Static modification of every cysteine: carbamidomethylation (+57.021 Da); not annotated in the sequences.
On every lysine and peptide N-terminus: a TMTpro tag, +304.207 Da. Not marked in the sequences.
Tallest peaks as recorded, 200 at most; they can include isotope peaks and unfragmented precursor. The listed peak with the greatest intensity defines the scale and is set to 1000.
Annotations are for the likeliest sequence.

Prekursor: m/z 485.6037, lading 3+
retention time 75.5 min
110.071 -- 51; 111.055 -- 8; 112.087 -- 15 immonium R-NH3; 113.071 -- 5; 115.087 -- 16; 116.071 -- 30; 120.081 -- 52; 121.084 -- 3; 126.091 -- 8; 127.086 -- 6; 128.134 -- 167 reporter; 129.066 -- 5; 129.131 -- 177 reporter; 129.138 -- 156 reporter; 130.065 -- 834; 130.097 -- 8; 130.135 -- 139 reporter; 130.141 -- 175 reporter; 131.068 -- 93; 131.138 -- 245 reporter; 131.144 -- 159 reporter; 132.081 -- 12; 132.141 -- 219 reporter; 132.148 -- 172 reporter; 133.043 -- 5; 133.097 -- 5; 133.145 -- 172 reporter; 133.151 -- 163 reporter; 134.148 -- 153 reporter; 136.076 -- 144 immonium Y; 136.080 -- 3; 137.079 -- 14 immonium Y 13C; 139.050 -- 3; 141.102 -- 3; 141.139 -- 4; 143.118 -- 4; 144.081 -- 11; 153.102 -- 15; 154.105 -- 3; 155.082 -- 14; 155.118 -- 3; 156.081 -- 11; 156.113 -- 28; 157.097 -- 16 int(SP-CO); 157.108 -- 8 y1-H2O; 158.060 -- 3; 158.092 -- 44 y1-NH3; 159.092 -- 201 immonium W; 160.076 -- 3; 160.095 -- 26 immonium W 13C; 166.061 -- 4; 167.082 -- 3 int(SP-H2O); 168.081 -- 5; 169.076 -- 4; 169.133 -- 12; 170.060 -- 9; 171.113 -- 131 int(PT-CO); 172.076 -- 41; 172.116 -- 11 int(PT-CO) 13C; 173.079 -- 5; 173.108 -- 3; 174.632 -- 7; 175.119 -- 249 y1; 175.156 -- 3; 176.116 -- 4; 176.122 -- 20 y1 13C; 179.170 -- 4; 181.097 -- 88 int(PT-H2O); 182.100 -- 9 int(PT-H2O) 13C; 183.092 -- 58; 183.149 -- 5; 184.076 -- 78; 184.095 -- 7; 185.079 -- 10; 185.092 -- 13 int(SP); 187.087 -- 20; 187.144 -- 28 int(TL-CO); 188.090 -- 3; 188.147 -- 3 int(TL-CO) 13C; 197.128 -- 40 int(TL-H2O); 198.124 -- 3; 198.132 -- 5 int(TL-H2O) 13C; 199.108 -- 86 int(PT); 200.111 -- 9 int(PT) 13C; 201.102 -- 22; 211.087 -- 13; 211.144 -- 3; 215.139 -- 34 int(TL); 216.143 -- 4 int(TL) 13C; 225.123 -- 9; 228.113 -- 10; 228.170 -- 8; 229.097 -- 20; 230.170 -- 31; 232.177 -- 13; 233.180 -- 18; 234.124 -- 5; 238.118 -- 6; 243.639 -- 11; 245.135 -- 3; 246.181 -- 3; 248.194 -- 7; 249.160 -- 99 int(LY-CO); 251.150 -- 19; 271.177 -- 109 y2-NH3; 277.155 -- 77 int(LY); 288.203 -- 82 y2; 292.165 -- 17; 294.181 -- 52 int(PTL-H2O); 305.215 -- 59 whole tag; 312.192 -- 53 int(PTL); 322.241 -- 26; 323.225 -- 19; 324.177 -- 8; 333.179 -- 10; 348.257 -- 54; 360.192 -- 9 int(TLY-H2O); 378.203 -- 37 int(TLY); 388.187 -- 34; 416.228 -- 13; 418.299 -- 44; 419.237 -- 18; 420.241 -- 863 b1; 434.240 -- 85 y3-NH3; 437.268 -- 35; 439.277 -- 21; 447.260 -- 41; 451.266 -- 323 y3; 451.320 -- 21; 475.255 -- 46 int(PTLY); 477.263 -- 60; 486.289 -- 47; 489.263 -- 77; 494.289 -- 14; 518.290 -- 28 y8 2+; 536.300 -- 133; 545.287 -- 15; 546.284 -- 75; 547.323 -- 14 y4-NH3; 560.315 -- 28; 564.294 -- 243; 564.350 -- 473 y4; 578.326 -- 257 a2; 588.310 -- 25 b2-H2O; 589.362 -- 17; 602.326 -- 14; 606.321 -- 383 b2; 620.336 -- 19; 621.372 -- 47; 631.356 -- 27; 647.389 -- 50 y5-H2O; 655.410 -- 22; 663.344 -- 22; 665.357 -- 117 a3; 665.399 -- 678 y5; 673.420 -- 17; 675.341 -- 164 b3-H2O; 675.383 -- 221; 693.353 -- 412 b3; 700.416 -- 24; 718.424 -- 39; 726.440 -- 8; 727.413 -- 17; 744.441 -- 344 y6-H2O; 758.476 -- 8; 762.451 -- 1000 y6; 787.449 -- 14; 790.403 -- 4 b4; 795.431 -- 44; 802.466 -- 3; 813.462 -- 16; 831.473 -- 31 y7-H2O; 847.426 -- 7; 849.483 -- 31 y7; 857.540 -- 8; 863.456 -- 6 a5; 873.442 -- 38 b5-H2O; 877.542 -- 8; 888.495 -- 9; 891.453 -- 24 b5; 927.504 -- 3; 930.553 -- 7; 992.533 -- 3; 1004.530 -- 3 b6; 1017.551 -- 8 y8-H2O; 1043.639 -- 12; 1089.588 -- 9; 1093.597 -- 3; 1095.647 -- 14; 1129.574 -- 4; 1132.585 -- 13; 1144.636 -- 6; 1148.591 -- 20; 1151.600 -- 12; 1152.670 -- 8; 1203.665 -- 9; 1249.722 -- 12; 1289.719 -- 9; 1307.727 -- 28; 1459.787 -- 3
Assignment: DWSPTLYIR 99%
Modified residues: only the fixed ones | Calculated monoisotopic mass: 1453.7890 Da | Matched intensity: 72% | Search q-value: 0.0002 | Source protein: Glycerol-3-phosphate dehydrogenase, mitochondrial (Gpd2, P35571) | Residues: 474-482 | Measured neutral mass: 1453.789 Da

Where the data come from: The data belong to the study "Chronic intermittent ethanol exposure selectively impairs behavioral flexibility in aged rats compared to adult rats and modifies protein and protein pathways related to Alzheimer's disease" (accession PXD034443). The sample originates from Rattus norvegicus. Sample conditions: material: hippocampus; time: aged (70 weeks old at start); tmt mix: ethanol gavage and water gavage rats; fraction: 8. The protein sample was treated with trypsin for digestion. MS used: Q Exactive HF.